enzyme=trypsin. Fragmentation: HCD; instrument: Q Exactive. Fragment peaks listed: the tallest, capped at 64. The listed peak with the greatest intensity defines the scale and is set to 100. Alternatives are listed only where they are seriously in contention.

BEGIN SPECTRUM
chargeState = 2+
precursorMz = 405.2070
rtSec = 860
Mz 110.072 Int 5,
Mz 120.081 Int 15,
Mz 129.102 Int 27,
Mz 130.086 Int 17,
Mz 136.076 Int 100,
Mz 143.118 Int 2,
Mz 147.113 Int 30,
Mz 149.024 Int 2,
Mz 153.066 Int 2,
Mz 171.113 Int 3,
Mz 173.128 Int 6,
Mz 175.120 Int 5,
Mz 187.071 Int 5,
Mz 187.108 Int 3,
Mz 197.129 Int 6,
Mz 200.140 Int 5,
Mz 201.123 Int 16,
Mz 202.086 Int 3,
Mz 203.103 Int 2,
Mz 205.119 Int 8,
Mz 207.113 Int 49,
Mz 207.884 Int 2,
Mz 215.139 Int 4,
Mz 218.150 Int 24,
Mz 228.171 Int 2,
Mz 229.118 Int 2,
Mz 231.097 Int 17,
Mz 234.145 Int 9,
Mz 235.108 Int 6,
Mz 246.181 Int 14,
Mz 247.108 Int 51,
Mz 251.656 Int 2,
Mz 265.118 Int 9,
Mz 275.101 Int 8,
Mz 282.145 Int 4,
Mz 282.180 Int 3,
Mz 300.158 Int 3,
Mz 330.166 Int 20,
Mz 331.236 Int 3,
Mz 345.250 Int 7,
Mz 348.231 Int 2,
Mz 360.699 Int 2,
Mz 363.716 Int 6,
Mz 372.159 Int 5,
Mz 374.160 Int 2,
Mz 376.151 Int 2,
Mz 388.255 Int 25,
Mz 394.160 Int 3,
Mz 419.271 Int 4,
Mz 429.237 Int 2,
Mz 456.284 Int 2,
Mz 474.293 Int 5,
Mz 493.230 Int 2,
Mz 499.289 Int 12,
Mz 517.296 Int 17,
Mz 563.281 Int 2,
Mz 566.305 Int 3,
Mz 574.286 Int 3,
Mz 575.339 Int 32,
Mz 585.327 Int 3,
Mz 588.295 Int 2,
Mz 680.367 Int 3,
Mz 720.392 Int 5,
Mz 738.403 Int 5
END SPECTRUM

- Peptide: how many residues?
  7 amino acid residues.

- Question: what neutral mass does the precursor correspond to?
  Computed: 808.399 Da. Method: (m/z − 1.00728) × 2.

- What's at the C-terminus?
  K, that is, lysine.

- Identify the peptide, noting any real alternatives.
  - EYEGLAK, 99%

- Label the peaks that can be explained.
  129.102 → y1-H2O
130.086 → y1-NH3
136.076 → immonium Y
143.118 → int(GL-CO)
147.113 → y1
171.113 → int(GL)
187.071 → int(EG)
200.140 → y2-H2O
201.123 → y2-NH3
218.150 → y2
265.118 → a2
275.101 → b2-H2O
282.145 → int(EGL-H2O)
300.158 → int(EGL)
331.236 → y3
388.255 → y4
394.160 → a3
499.289 → y5-H2O
517.296 → y5
680.367 → y6